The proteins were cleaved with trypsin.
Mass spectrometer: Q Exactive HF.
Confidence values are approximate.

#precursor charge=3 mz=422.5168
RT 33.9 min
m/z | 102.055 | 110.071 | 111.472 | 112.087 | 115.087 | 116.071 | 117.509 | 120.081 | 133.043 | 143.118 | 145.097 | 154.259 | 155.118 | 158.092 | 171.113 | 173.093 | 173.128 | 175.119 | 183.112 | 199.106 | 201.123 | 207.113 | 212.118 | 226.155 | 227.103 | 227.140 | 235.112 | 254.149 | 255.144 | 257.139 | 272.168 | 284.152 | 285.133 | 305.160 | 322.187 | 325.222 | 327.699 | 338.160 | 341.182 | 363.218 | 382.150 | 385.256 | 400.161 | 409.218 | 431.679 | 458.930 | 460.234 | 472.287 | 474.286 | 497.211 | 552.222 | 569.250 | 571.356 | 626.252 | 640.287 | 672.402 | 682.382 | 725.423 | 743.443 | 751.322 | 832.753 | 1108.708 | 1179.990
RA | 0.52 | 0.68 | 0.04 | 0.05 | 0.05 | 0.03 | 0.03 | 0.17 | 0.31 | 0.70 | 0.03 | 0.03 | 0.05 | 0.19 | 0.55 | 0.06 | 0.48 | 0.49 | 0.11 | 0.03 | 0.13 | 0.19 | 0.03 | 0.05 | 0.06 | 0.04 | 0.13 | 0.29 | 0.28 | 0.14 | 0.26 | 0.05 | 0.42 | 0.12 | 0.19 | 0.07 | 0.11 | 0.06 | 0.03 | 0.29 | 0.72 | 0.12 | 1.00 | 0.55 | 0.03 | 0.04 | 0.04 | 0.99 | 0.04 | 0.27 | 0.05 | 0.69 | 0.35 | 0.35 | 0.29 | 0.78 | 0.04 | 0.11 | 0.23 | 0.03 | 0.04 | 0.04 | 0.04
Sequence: HFDPEAC[Carbamidomethyl]SFR, probability 0.99
Mods: carbamidomethylation on C7
Share of listed intensity explained: 51%
Bonds covered: 8 of 9
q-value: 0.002
Cleavage: one end was not made by the enzyme
Residues whose order the peaks leave open: H1-F2
Peak labels:
- imm(E), 102.055
- imm(H), 110.071
- imm(R-NH3), 112.087
- imm(F), 120.081
- imm(C(cam)), 133.043
- y1-NH3, 158.092
- y1, 175.119
- int. PE-CO, 199.106
- int. PE, 227.103
- a2, 257.139
- b2, 285.133
- y2-NH3, 305.160
- y2, 322.187
- b3-H2O, 382.150
- b3, 400.161
- y3, 409.218
- b4, 497.211
- y4-NH3, 552.222
- y4, 569.250
- b5, 626.252
- y5, 640.287
- y6-H2O, 751.322